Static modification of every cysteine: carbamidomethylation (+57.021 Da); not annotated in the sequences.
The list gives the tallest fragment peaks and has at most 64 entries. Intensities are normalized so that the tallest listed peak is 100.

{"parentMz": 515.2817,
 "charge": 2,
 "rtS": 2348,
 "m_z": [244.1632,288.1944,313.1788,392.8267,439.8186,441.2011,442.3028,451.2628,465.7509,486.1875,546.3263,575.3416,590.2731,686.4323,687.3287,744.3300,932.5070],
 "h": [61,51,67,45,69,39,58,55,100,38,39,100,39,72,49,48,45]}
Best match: PDLDFVVPK
Match confidence: 0.99
Other candidates: none
Modified residues: none
Molecular formula: C49H76N10O14
Mass error: -5.2 ppm
Explained intensity: 26%
Bond coverage: 5 of 8
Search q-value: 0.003
Precursor neutral mass: 1028.549 Da
Order not fixed by the main ion series: D2-D4, P8-K9
Peak annotations: 244.1632 -> y2 | 441.2011 -> b4 | 442.3028 -> y4 | 687.3287 -> b6 | 932.5070 -> y8

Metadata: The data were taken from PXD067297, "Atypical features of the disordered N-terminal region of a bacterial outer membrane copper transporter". Sampled organism(s): Caulobacter vibrioides NA1000. The digesting enzyme was trypsin. MS/MS acquired on timsTOF Pro.